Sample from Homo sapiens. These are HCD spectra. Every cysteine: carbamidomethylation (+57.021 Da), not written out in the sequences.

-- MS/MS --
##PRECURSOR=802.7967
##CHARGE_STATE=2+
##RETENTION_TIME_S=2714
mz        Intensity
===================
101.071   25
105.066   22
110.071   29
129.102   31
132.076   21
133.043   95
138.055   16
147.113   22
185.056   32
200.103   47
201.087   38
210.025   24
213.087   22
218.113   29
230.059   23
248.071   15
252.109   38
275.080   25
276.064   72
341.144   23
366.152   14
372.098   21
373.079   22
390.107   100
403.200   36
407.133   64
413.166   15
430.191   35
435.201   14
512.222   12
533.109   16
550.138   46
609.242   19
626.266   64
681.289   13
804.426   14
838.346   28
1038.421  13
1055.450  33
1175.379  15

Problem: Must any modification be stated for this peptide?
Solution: Negative.

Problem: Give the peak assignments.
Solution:
390.107	b3
133.043	a1
276.064	b2
626.266	int. PYNHN
200.103	y2-H2O
550.138	b4
252.109	int. NH
201.087	y2-NH3
430.191	y4
1055.450	y9
110.071	imm. H
218.113	y2
101.071	imm. Q
275.080	int. NC
341.144	int. PDQ
213.087	int. PD
373.079	b3-NH3
372.098	b3-H2O
533.109	b4-NH3
248.071	a2
413.166	y4-NH3
366.152	int. NHN
681.289	y6
1038.421	y9-NH3
512.222	int. PYNH

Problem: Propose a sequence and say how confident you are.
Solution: CDNCPYNHNPDQA
Probability correct: 0.99